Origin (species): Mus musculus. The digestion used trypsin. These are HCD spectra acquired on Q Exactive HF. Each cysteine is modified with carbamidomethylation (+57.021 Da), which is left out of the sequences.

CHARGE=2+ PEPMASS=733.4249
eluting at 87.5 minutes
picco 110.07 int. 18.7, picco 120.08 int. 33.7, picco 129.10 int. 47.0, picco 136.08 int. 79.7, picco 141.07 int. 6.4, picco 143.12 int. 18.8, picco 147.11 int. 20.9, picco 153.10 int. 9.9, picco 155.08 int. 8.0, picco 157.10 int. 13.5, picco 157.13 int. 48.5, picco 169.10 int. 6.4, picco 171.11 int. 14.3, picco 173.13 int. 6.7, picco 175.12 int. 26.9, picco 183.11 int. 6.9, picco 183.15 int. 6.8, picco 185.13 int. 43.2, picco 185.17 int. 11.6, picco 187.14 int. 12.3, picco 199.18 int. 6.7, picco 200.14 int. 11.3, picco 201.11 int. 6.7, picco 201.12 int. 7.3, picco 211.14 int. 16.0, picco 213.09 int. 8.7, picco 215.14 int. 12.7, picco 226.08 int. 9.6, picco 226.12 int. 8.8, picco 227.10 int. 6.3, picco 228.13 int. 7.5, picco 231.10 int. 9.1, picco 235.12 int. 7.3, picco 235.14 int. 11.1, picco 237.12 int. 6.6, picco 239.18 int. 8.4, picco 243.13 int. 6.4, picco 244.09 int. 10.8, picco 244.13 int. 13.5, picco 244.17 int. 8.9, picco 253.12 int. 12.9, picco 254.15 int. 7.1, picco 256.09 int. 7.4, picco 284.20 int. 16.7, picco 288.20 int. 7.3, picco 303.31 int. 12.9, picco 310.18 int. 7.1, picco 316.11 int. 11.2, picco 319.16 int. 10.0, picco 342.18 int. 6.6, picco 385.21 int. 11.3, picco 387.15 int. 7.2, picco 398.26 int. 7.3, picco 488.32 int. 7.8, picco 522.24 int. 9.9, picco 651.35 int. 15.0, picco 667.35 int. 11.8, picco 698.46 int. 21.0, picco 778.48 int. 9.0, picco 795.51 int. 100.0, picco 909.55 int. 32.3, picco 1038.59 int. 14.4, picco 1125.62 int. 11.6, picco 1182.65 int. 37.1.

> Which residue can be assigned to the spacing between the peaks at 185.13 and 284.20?
That is a gap of 99.07, so it matches valine (V) (residue mass 99.07).

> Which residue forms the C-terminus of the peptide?
That is arginine (R).

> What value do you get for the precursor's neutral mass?
Multiplying (m/z − 1.00728) by 2 gives a neutral mass of 1464.835 Da.

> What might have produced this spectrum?
ALVGSENPPLTVIR - near certain

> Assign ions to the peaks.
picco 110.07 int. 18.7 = unknown, picco 120.08 int. 33.7 = unknown, picco 129.10 int. 47.0 = unknown, picco 136.08 int. 79.7 = unknown, picco 141.07 int. 6.4 = unknown, picco 143.12 int. 18.8 = unknown, picco 147.11 int. 20.9 = unknown, picco 153.10 int. 9.9 = unknown, picco 155.08 int. 8.0 = unknown, picco 157.10 int. 13.5 = unknown, picco 157.13 int. 48.5 = a2, picco 169.10 int. 6.4 = unknown, picco 171.11 int. 14.3 = unknown, picco 173.13 int. 6.7 = unknown, picco 175.12 int. 26.9 = y1, picco 183.11 int. 6.9 = unknown, picco 183.15 int. 6.8 = unknown, picco 185.13 int. 43.2 = b2, picco 185.17 int. 11.6 = unknown, picco 187.14 int. 12.3 = unknown, picco 199.18 int. 6.7 = unknown, picco 200.14 int. 11.3 = unknown, picco 201.11 int. 6.7 = unknown, picco 201.12 int. 7.3 = unknown, picco 211.14 int. 16.0 = unknown, picco 213.09 int. 8.7 = unknown, picco 215.14 int. 12.7 = unknown, picco 226.08 int. 9.6 = unknown, picco 226.12 int. 8.8 = internal VGS-H2O, picco 227.10 int. 6.3 = unknown, picco 228.13 int. 7.5 = unknown, picco 231.10 int. 9.1 = unknown, picco 235.12 int. 7.3 = unknown, picco 235.14 int. 11.1 = unknown, picco 237.12 int. 6.6 = unknown, picco 239.18 int. 8.4 = unknown, picco 243.13 int. 6.4 = unknown, picco 244.09 int. 10.8 = unknown, picco 244.13 int. 13.5 = internal VGS, picco 244.17 int. 8.9 = unknown, picco 253.12 int. 12.9 = unknown, picco 254.15 int. 7.1 = unknown, picco 256.09 int. 7.4 = unknown, picco 284.20 int. 16.7 = b3, picco 288.20 int. 7.3 = y2, picco 303.31 int. 12.9 = unknown, picco 310.18 int. 7.1 = unknown, picco 316.11 int. 11.2 = unknown, picco 319.16 int. 10.0 = unknown, picco 342.18 int. 6.6 = unknown, picco 385.21 int. 11.3 = unknown, picco 387.15 int. 7.2 = unknown, picco 398.26 int. 7.3 = y7++, picco 488.32 int. 7.8 = y4, picco 522.24 int. 9.9 = unknown, picco 651.35 int. 15.0 = unknown, picco 667.35 int. 11.8 = unknown, picco 698.46 int. 21.0 = y6, picco 778.48 int. 9.0 = y7-NH3, picco 795.51 int. 100.0 = y7, picco 909.55 int. 32.3 = y8, picco 1038.59 int. 14.4 = y9, picco 1125.62 int. 11.6 = y10, picco 1182.65 int. 37.1 = y11.

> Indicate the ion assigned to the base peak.
You are looking at y7 at m/z 795.51, which corresponds to the last 7 residues (PPLTVIR), charge 1+.

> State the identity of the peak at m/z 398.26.
The ion observed at m/z 398.26 is y7++. It represents the last 7 residues (PPLTVIR), charge 2+.

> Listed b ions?
b2 and b3.